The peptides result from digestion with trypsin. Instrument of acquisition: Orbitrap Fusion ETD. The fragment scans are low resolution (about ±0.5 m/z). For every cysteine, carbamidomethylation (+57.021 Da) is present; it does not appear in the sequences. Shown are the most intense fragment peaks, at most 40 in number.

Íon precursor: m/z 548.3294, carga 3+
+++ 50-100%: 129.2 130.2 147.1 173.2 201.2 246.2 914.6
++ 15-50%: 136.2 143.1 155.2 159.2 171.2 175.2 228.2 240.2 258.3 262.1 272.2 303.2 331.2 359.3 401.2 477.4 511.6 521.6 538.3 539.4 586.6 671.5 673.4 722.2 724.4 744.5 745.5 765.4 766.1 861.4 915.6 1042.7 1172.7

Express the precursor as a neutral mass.
1641.966 Da = 3 × (m/z − 1.00728).

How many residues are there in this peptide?
Its length is 16 residues.

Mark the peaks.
{"y1-H2O": 129.2, "y1": 147.1, "a2": 173.2, "b2": 201.2, "y2-H2O": 228.2, "y2": 246.2, "a4": 331.2, "y3": 359.3, "y11²⁺ or b12²⁺": 586.6, "y13²⁺": 671.5, "y6": 673.4, "y14²⁺": 722.2, "y7": 744.5, "y7 isotope": 745.5, "y15²⁺": 765.4, "y9": 914.6, "y9 isotope": 915.6, "y10": 1042.7}

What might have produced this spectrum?
LSTGIEKGIANSILVK (almost certain, 99%)

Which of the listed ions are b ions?
b2.

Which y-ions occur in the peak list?
y1, y2, y3, y6, y7, y9, y10, y13, y14 and y15.

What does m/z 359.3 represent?
The ion y3 accounts for m/z 359.3: the last 3 residues (LVK), charge 1+.

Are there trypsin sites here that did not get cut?
Yes: after K7 (1 in all).